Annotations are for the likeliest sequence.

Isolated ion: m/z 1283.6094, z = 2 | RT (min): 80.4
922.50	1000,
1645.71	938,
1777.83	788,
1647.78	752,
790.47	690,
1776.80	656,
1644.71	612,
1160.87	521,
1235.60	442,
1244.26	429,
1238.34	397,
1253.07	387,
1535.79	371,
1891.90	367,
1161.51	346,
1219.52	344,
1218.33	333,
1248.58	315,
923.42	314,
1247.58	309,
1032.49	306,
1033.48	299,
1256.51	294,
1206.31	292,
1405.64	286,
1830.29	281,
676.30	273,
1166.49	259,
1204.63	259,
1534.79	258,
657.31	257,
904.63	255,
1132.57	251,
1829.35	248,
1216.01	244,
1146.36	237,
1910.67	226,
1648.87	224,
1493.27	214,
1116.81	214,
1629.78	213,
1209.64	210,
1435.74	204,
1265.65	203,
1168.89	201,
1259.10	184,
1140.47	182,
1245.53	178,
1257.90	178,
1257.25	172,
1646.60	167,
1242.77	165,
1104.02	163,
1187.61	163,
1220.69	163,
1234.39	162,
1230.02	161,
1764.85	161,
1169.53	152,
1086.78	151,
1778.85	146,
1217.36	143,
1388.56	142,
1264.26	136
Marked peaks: y6 at 676.30, y7 +N at 790.47, y9 +IE at 1032.49, y10 +E at 1161.51, y15 at 1644.71, b9 at 922.50, b11 +PL at 1132.57, b12 +S at 1219.52, b14 +SV at 1405.64, b15 +E at 1534.79, b16 +I at 1647.78, b17 +E at 1776.80, b16-H2O at 1629.78, b9+i at 923.42, b12+i at 1220.69, b16+i at 1648.87, b17+i at 1777.83
Best match: PLPSPDTDVPLSSVEIENPETSDQ
Reliability: 90%
Runners-up: -
Molecular formula: C109H172N26O45 | Monoisotopic mass: 2565.1970 Da | Mass error: +2.8 ppm | Share of listed intensity explained: 38% | Backbone bonds with an ion: 8 of 23 | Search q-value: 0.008 | Source protein: Glycophorin-A (GYPA, P02724) | Protein positions: 127-150 | Protein's organism: Homo sapiens | Observed mass: 2565.204 Da | Residues the ladder does not order: P1-V9, P10-L11, S13-V14, P19-Q24

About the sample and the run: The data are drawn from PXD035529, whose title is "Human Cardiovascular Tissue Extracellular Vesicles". Experimental condition: organism: Homo sapiens; material: carotid artery tissue extracellular vesicles. Digested with trypsin. Instrument = Orbitrap Fusion Lumos; fragmentation = CID. Low-resolution MS/MS; allow 0.5 m/z on fragment masses.